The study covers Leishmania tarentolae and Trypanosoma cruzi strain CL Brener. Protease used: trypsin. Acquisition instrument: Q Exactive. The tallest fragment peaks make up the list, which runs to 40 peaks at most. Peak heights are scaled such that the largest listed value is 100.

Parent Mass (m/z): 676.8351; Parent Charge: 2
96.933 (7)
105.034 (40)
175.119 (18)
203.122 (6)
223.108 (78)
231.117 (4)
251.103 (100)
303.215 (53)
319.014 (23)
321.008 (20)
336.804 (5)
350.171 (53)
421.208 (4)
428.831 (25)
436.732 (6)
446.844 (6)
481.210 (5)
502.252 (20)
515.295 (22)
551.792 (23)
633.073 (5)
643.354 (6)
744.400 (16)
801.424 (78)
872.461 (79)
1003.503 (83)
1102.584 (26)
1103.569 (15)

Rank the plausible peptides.
SYVMAGTQPDKR, probability 99%

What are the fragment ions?
175.119: y1 | 303.215: y2 | 515.295: y4 | 643.354: y5 | 744.400: y6 | 801.424: y7 | 872.461: y8 | 436.732: y8²⁺ | 1003.503: y9 | 502.252: y9²⁺ | 551.792: y10²⁺ | 251.103: b2 | 350.171: b3 | 481.210: b4 | 223.108: a2 | 203.122: internal-VM-CO | 231.117: internal-VM

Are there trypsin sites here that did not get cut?
The number of missed sites is 1: after K11.

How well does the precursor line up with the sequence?
Since the calculated m/z is 676.8350, the error works out to +0.2 ppm.

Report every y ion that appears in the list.
y1, y2, y4, y5, y6, y7, y8, y9 and y10.

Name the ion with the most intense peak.
The peak at m/z 251.103 belongs to b2, i.e. the first 2 residues (SY), charge 1+.